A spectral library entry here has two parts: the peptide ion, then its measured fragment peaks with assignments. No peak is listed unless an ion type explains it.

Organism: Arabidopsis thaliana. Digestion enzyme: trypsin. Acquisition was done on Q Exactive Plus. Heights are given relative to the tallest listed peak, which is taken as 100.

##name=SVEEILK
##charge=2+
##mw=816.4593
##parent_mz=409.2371
idx	M/Z	Height	assignment
1	60.045	11	a1
2	72.081	56	Imm-V
3	84.045	6	Imm-E-H2O
4	84.081	10	Imm-K-NH3
5	86.097	56	Imm-L/I
6	102.055	9	Imm-E
7	129.102	15	y1-H2O
8	130.086	7	y1-NH3
9	147.113	17	y1
10	159.113	100	a2
11	187.108	16	b2
12	201.123	15	internal VE-CO
13	215.139	7	internal EI-CO
14	229.117	5	internal VE
15	242.186	2	y2-H2O
16	243.134	2	internal EI
17	259.092	11	internal EE
18	260.196	15	y2
19	354.164	3	internal EEI-H2O
20	372.176	9	internal EEI
21	373.280	5	y3
22	502.327	3	y4
23	613.353	5	y5-H2O
24	631.365	22	y5
Confidence: 0.99